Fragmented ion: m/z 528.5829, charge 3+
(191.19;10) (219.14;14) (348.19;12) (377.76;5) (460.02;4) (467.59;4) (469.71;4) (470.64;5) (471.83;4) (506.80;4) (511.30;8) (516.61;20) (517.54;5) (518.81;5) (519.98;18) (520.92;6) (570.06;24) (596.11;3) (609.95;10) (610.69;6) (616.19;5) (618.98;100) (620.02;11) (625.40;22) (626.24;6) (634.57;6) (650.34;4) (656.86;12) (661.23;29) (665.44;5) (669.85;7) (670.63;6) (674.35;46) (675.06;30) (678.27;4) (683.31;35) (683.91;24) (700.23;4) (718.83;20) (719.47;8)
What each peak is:
618.98,y11++
683.31,y12++
718.83,y13++
219.14,b2
348.19,b3
650.34,y5-H2O
377.76,y7-H3PO4++
609.95,y11-H2O++
634.57,y12-H3PO4++
674.35,y12-H2O++
669.85,y13-H3PO4++
191.19,a2
570.06,y11-H3PO4++ or y10++
Putative IDs:
1) FAEPVSTPSKS[+79.9663]PEK | 0.40
2) FAEPVST[+79.9663]PSKSPEK | 0.35
3) FAEPVS[+79.9663]TPSKSPEK | 0.15
4) FAEPVSTPS[+79.9663]KSPEK | 0.10
The fragments leave the site open.

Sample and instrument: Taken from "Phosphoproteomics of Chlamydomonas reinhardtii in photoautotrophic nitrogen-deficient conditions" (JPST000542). The study asks which phosphorylation events depend on the kinase TAR1 in Chlamydomonas reinhardtii under photoautotrophic nitrogen-deficient conditions with air containing 5% CO2. Wild type, the tar1-1 mutant and a third line (C1, probably a complemented line) were sampled at 0, 0.5 and 6 h, with four replicates each, for phosphoproteomics. The sample: organism: Chlamydomonas reinhardtii; material: cells; genotype: wild type; medium: photoautotrophic, nitrogen-deficient, air with 5% CO2. Proteins were cut into peptides with trypsin. The mass spectrometer was LTQ Orbitrap. MS2 resolution: low (0.5 m/z tolerance).